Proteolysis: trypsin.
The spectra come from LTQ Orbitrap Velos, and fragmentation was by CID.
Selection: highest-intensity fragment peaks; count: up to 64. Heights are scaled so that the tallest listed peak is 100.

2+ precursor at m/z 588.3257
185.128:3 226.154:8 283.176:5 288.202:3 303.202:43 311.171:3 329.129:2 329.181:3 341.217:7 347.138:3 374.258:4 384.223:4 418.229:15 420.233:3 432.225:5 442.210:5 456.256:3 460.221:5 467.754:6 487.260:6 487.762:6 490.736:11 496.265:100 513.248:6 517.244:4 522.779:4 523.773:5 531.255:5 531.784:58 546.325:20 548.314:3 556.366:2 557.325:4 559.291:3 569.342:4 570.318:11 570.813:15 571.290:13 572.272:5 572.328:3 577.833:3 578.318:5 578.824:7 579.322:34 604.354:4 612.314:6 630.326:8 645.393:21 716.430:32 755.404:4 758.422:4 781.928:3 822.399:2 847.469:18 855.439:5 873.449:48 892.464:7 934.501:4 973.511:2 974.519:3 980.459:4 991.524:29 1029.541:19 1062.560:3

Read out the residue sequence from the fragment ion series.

A precursor at m/z 588.3257 with charge 2+ means a neutral mass of 1174.637 Da.

y series read C-terminus first; origin at water plus a proton (19.018):
y(n) 303.202: +284.184 = perhaps K + R (order unknown)
y(n) 418.229: +115.027 = D
y(n) 546.325: +128.096 = K
y(n) 645.393: +99.068 = V
y(n) 716.430: +71.037 = A
y(n) 847.469: +131.039 = M
y(n) 934.501: +87.032 = S
y(n) 991.524: +57.023 = G
y(n) 1062.560: +71.036 = A
From: last y ion; to: whole peptide (MH+); difference: 113.08 = L/I

b ions: N-terminus first, starting mass one proton (1.007):
b2 185.128: +184.121 = perhaps A + L/I (order unknown)
b4 329.181: +144.053 = perhaps G + S (order unknown)
b5 460.221: +131.040 = M
b6 531.255: +71.034 = A
b7 630.326: +99.071 = V
b8 758.422: +128.096 = K
b9 873.449: +115.027 = D
b(n) 1029.541: +156.092 = perhaps R, or G + V (order unknown)
Gap from the last b ion to MH+ - H2O: 128.09 = K

These singly charged ions give only part of the sequence: LAGSMAVKD<156.092>K. Each L may be isoleucine.

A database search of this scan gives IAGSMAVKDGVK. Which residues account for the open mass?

156.092: GV, 156.090 by calculation
Its calculated mass is 1174.638 Da, and the precursor gives 1174.637.

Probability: 99%
Identified fragments:
185.128 → b2
303.202 → y3
311.171 → b4-H2O
329.181 → b4
347.138 → AGSM internal
418.229 → y4
432.225 → a5
442.210 → b5-H2O
460.221 → b5
467.754 → y9++
487.260 → y10-H2O++
487.762 → y10-H2O++ isotope
496.265 → y10++
513.248 → b6-H2O
522.779 → y11-H2O++
531.255 → b6
531.784 → y11++
546.325 → y5
579.322 → p-H2O++
612.314 → b7-H2O
630.326 → b7
645.393 → y6
716.430 → y7
758.422 → b8
847.469 → y8
855.439 → b9-H2O
873.449 → b9
934.501 → y9
973.511 → y10-H2O
974.519 → y10-H2O isotope
991.524 → y10
1029.541 → b11
1062.560 → y11